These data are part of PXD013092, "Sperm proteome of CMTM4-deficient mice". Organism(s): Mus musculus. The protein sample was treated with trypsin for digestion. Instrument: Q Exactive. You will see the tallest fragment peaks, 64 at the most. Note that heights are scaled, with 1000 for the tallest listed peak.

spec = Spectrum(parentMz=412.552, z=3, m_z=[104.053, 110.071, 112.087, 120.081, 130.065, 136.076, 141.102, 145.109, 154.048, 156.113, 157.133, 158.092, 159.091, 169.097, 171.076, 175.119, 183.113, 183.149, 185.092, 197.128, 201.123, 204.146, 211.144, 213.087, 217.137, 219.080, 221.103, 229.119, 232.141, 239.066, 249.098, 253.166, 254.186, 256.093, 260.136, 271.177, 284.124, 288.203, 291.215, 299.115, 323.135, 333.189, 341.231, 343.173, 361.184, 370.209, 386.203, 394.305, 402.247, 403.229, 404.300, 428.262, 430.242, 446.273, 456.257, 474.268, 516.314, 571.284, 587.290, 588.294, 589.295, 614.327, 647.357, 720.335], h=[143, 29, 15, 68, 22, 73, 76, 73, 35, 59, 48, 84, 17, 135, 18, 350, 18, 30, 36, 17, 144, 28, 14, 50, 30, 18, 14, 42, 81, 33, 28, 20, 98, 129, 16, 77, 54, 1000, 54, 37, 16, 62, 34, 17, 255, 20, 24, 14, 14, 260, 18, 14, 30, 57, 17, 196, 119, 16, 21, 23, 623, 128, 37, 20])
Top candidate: [iTRAQ4plex]-SELDMLDIR
Certainty: almost certain, 99%
Modifications: an iTRAQ 4-plex tag on the N-terminus
Calculated monoisotopic mass: 1234.6349 Da
Share of listed intensity explained: 70%
Measured neutral mass: 1234.634 Da
Order not shown by the fragments: none
Marked peaks: Imm-M = 104.053; Imm-R-NH3 = 112.087; intact tag = 145.109; y1-NH3 = 158.092; y1 = 175.119; internal-LD-CO = 201.123; a1 = 204.146; internal-LD = 229.119; b1 = 232.141; y2-NH3 = 271.177; y2 = 288.203; a2 = 333.189; b2-H2O = 343.173; b2 = 361.184; y3-NH3 = 386.203; y3 = 403.229; a3 = 446.273; b3-H2O = 456.257; b3 = 474.268; y4 = 516.314; b4-H2O = 571.284; b4 = 589.295; y5 = 647.357; b5 = 720.335